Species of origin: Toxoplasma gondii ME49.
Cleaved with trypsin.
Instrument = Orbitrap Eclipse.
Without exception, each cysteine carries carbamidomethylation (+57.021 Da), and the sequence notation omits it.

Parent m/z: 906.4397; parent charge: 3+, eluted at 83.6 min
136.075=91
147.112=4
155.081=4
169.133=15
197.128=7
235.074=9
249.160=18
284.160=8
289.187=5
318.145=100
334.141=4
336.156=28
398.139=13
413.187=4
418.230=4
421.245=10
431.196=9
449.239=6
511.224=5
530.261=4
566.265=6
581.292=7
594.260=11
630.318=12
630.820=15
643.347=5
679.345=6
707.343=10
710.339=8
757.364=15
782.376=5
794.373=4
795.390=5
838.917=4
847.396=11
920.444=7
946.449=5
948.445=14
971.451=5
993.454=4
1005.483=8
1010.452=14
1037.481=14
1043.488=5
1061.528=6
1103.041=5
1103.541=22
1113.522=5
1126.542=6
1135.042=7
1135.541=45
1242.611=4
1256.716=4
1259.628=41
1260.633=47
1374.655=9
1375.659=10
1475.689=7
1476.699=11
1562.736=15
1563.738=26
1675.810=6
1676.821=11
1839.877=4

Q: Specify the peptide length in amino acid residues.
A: A total of 24 residues.

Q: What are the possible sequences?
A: ATYIPVSM[Oxidation]YLSTDPTLTHEYEAAK
P(correct): 99%

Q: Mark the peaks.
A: Y immonium = 136.075, y1 = 147.112, b2-H2O = 155.081, internal-PV-CO = 169.133, internal-PV = 197.128, internal-SM[Oxidation] = 235.074, internal-PVS = 284.160, y3 = 289.187, b3-H2O = 318.145, internal-VSM[Oxidation] = 334.141, b3 = 336.156, internal-SM[Oxidation]Y = 398.139, y4 = 418.230, a4 = 421.245, internal-PVSM[Oxidation] = 431.196, b4 = 449.239, internal-SM[Oxidation]YL = 511.224, y5 = 581.292, internal-PVSM[Oxidation]Y = 594.260, y11^2+ = 630.318, y11^2+ isotope = 630.820, internal-PTLTHE = 679.345, internal-PVSM[Oxidation]YL = 707.343, y6 = 710.339, y7 = 847.396, y8 = 948.445, y17^2+ = 993.454, y9 = 1061.528, y20-CH4SO^2+ = 1103.041, y20^2+ = 1135.042, b11 = 1242.611, y11 = 1259.628, y11 isotope = 1260.633, y12 = 1374.655, y12 isotope = 1375.659, y13 = 1475.689, y13 isotope = 1476.699, y14 = 1562.736, y14 isotope = 1563.738, y15 = 1675.810, y15 isotope = 1676.821

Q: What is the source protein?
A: Dense granule protein GRA12 (GRA12, S8GHD8), residues 359 to 382.

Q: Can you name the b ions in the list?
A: b3, b4 and b11.

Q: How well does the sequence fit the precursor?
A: Calc. m/z 906.4387, error +1.1 ppm.